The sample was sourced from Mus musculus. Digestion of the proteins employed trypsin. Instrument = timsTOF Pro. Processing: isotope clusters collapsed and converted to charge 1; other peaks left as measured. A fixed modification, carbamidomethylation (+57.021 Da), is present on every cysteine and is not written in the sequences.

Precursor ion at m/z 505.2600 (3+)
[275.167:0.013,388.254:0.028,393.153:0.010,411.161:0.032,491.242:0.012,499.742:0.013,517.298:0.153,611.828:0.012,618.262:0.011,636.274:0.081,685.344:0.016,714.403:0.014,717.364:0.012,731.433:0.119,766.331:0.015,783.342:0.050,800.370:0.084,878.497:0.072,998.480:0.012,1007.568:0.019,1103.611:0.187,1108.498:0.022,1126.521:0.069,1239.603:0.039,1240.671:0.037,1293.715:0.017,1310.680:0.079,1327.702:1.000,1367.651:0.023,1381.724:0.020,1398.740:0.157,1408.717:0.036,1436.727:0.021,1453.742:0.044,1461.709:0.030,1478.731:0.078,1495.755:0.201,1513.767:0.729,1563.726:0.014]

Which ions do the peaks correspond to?
1327.702 is y10; 1513.767 is precursor; 1103.611 is y8; 1398.740 is y11; 517.298 is y4; 731.433 is y5; 636.274 is b6; 1310.680 is y10-17; 878.497 is y6; 1126.521 is b9; 783.342 is b7; 1239.603 is b10; 1240.671 is y9; 411.161 is b4; 388.254 is y3; 1367.651 is b11; 1108.498 is b9-18; 1381.724 is y11-17; 714.403 is y5-17; 611.828 is y9-18^2+; 618.262 is b6-18; 393.153 is b4-18

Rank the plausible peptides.
DASHPQFK(+86.04)EIQK
Probability correct: 90%

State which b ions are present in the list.
b4, b6, b7, b9, b10 and b11.

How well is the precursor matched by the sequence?
That is an error of +0.6 ppm, since the calculated m/z is 505.2597.